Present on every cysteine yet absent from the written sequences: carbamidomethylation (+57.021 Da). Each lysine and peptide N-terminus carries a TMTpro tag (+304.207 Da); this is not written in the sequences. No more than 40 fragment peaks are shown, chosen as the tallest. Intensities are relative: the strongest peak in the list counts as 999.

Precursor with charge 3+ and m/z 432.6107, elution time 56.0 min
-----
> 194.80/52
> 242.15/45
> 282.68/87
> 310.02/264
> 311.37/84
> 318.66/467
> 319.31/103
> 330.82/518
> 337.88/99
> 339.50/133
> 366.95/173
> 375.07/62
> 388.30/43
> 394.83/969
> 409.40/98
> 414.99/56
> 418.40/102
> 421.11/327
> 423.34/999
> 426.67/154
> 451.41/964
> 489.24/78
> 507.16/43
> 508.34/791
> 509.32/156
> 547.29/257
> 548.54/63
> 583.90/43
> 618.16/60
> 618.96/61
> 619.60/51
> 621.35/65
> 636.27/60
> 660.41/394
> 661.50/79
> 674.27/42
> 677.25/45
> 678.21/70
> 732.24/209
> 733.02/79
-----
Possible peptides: {"IEAGIGK": "very strong, 99%"}
PTMs: only the fixed ones
Chemical formula: C46[13C]14H104N10[15N]4O16
Precursor mass error: -0.2 ppm
Intensity explained: 55%
Cleavages seen: 6 of 6
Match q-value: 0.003
Protein match: Rho GTPase-activating protein 5 (Arhgap5, P97393)
Protein positions: 1062-1068
Species: Mus musculus
Neutral mass: 1294.810 Da
Termini: one end was not made by the enzyme
Residues the ladder does not order: none
Explained peaks:
  451.41 y1
  508.34 y2
  621.35 y3
  311.37 y3++
  339.50 y4++
  418.40 b1
  547.29 b2
  394.83 b5++
  423.34 b6++
  426.67 p-H2O+++
  509.32 y2 iso1

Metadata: Organism(s): Mus musculus. Digest: trypsin. Instrument: Orbitrap Eclipse; fragmentation: CID. Expect fragment mass errors of up to 0.5 m/z.